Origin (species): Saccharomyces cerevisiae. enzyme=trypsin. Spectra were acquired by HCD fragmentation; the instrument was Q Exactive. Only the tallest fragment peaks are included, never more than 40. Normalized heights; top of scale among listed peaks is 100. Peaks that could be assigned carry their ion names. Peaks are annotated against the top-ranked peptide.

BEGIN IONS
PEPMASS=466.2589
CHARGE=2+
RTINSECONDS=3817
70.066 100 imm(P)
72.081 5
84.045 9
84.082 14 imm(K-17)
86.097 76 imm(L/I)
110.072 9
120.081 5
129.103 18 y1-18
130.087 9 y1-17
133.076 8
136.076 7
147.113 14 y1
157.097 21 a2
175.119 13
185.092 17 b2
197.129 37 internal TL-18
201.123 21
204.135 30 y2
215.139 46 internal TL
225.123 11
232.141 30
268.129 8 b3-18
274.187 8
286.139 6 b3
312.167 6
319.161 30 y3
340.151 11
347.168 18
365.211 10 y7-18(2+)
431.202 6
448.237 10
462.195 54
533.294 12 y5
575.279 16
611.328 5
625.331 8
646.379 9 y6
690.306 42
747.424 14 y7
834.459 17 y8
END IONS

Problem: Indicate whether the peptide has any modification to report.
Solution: The answer is yes: deamidation on N7.

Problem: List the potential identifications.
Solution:
1. PSTLTIN[+0.9840]GK (very high, 99%)

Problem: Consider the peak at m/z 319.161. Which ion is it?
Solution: That's y3 at m/z 319.161, in other words the last 3 residues (NGK), charge 1+.

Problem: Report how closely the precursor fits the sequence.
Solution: Compared with the calculated m/z (466.2584), the error amounts to +1.1 ppm.

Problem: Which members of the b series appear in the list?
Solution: b2 and b3.